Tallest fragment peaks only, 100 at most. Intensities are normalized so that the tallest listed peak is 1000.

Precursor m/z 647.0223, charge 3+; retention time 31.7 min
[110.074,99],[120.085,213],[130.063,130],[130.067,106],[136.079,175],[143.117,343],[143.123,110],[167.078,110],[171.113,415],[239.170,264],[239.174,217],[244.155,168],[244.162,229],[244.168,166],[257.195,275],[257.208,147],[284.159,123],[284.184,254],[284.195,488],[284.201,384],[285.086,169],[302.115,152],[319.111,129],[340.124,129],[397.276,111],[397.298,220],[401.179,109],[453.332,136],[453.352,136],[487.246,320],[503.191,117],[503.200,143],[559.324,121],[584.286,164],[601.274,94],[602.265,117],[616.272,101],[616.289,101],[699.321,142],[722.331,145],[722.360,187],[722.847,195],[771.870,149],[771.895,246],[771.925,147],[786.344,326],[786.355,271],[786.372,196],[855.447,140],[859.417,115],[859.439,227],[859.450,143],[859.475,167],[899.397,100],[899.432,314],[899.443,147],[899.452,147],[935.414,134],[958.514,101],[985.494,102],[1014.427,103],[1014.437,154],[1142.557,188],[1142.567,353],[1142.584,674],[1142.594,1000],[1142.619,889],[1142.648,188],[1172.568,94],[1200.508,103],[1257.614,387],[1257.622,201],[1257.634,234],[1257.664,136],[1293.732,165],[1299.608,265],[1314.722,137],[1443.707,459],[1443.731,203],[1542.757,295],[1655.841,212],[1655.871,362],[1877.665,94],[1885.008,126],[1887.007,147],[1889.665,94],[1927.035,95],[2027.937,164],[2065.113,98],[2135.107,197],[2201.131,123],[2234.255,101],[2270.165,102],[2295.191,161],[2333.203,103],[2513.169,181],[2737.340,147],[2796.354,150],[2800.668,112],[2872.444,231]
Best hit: GILIVWDPSVYHSDIPK [0.99]
Chemical formula: C92H139N21O25; Calculated monoisotopic mass: 1938.0251 Da; Precursor error: +10.3 ppm; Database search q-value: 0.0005; Measured neutral mass: 1938.045 Da; Stretches of unproven order: G1-I2, P8-S9, Y11-H12, S13-I15, P16-K17
Ions assigned:
* 110.074 = Imm-H
* 136.079 = Imm-Y
* 143.117 = a2
* 171.113 = b2
* 244.168 = y2
* 284.159 = int(PSV)
* 284.195 = b3
* 340.124 = int(HSD)
* 397.276 = b4
* 401.179 = int(VWD)
* 503.191 = int(YHSD)
* 559.324 = y5
* 584.286 = int(PSVYH)
* 722.360 = y12^2+
* 771.895 = y13^2+
* 859.439 = y7
* 958.514 = y8
* 1142.584 = y10
* 1257.614 = y11
* 1443.707 = y12
* 1542.757 = y13
* 1655.841 = y14

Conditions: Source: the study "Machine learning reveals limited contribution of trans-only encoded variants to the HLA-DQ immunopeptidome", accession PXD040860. Organism(s): Homo sapiens. Experimental condition: run type: fraction series; strain: IHW09090; material: HLA-homozygous B lymphoblastoid cells; medium: RPMI with 15% fetal bovine serum and sodium pyruvate; extract: HLA-DQ-bound peptides (SPVL3 antibody affinity eluate); fraction: RP-HPLC fraction 25. The experiment did not involve protease digestion of the sample. Instrument | TripleTOF 5600.